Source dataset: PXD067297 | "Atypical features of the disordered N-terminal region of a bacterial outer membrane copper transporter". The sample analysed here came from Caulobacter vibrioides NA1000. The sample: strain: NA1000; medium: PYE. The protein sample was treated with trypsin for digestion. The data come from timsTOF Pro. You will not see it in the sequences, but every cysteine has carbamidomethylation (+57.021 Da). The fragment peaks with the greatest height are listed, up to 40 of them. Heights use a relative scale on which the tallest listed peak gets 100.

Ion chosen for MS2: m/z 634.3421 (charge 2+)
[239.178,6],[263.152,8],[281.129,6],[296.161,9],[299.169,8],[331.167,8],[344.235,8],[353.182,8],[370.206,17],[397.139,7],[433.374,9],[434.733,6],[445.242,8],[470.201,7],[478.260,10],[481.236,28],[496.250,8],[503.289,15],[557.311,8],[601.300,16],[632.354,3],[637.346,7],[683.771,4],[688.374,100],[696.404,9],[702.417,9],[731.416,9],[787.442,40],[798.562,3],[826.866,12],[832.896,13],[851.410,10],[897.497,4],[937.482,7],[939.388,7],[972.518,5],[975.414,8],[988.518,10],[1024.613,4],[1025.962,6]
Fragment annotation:
503.289: y4
688.374: y7
787.442: y8
972.518: y10
296.161: b3
353.182: b4
481.236: b5
557.311: y5-NH3
897.497: y9-H2O
478.260: y10-NH3++
299.169: LGQ internal
370.206: ALGQ internal
Rank 1: [-17.0265]-QALGQVGGALSQR, 0.90
PTMs: cyclisation to pyroglutamate on the N-terminus | Molecular formula: C53H90N18O18 | Cleavages seen: 5 of 12 | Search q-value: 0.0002 | From protein: tRNA modification GTPase MnmE (mnmE, B8GW34) | Residues: 139-151 | Measured neutral mass: 1266.670 Da | Order taken from the database: Q1-L3, G7-A9, L10-R13